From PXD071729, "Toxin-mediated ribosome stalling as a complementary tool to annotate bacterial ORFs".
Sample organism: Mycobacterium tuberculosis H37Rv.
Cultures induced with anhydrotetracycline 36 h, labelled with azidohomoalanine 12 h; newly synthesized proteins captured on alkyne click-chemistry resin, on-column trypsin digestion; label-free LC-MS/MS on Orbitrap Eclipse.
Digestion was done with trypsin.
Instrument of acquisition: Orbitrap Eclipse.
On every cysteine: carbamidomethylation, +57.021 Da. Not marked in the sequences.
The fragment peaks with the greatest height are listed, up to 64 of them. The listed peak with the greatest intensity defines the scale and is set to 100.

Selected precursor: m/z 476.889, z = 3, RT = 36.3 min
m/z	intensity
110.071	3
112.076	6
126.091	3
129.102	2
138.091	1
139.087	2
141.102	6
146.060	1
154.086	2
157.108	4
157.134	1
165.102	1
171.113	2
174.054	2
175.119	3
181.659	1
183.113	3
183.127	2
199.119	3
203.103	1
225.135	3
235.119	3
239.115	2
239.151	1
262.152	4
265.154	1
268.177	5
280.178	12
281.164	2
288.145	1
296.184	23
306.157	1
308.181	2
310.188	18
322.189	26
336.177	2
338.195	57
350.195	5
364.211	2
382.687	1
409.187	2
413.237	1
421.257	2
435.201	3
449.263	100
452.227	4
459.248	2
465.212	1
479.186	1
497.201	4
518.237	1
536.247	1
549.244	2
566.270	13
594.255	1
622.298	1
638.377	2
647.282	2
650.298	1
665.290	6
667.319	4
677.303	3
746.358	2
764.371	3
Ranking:
1) APHTEEPTNW(+3.99)SR - 90%
Modifications: oxidation to kynurenine on W10
Monoisotopic mass: 1427.6430 Da
Share of listed intensity explained: 17%
Bonds covered: 8 of 11
Source protein: RNA polymerase-binding transcription factor CarD (carD, P9WJG3)
Peak assignments: 110.071 imm H; 141.102 a_2; 157.108 y_1-H2O; 175.119 y_1; 262.152 y_2; 288.145 b_3-H2O; 306.157 b_3; 382.687 y_6 2+; 435.201 y_3-NH3; 452.227 y_3; 518.237 b_5-H2O; 536.247 b_5; 549.244 y_4-NH3; 566.270 y_4; 647.282 b_6-H2O; 650.298 y_5-NH3; 665.290 b_6; 667.319 y_5; 746.358 y_6-H2O; 764.371 y_6